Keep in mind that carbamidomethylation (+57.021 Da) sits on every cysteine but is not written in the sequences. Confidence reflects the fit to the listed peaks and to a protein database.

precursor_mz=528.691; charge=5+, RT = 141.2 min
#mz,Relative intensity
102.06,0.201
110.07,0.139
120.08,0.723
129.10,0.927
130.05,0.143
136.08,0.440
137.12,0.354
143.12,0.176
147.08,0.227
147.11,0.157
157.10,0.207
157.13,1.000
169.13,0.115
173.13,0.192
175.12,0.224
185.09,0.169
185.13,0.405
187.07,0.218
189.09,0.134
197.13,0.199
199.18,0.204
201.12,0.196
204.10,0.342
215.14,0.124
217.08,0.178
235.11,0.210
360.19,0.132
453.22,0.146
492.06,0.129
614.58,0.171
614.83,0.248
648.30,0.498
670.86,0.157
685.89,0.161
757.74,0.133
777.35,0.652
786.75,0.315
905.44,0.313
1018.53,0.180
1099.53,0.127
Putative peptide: ALPSEELNRQLEKLLKEGSSNQR (90%)
Calculated monoisotopic mass: 2638.4038 Da
Intensity explained: 37%
Protein match: Eukaryotic translation initiation factor 4 gamma 1 (EIF4G1, Q04637)
Location: 1437-1459
Species: Homo sapiens
Residues the ladder does not order: A1-L2, E5-L14, G18-Q22
Identified fragments: 175.12 = y1+ | 648.30 = y6+ | 777.35 = y7+ | 905.44 = y8+ | 453.22 = y8++ | 1018.53 = y9+ | 757.74 = y19+++ | 786.75 = y20+++ | 185.13 = b2+ | 157.13 = a2+ | 102.06 = imm. E

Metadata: The sample originates from Homo sapiens. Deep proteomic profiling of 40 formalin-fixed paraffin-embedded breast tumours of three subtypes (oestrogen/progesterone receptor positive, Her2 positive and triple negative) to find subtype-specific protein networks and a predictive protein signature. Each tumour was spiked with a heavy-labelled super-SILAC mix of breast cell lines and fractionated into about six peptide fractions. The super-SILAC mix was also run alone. Sample conditions: material: breast tumour tissue (FFPE) spiked with super-SILAC mix. Protein digestion was performed with trypsin. The data were collected using HCD fragmentation.